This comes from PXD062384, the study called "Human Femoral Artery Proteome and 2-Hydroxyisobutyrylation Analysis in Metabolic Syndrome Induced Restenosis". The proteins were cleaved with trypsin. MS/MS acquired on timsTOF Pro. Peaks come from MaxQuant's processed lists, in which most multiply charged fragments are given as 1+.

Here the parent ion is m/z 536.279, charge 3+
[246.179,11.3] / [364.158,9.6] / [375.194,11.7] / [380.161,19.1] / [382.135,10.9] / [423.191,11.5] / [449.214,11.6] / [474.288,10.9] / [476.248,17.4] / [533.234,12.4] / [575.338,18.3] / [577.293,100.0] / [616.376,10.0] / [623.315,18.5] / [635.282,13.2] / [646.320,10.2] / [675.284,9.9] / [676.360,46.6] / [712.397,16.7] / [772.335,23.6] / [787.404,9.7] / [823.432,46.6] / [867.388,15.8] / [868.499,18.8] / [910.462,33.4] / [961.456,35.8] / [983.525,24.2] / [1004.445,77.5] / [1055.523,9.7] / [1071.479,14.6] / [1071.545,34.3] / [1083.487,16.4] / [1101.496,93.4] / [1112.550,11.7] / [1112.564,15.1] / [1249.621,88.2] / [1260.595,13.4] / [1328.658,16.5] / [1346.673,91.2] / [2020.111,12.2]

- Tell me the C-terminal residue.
  K, lysine.

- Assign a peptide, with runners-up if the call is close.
  * FIPHEN(deam)GVHTIDVK, 99%

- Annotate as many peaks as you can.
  {"1346.67": "y12", "1249.62": "y11", "983.53": "y9", "868.50": "y8", "575.34": "y5", "712.40": "y6", "1328.66": "y12-H2O", "1112.56": "y10", "635.28": "internal PHEN(deam)GV", "246.18": "y2", "382.14": "internal HEN(deam)", "474.29": "y4"}

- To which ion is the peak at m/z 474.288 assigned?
  Assignment for m/z 474.288: y4, i.e. the last 4 residues (IDVK), charge 1+.

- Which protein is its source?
  Filamin-B (FLNB, O75369), residues 2347 to 2360.

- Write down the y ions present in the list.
  y2, y4, y5, y6, y8, y9, y10, y11 and y12.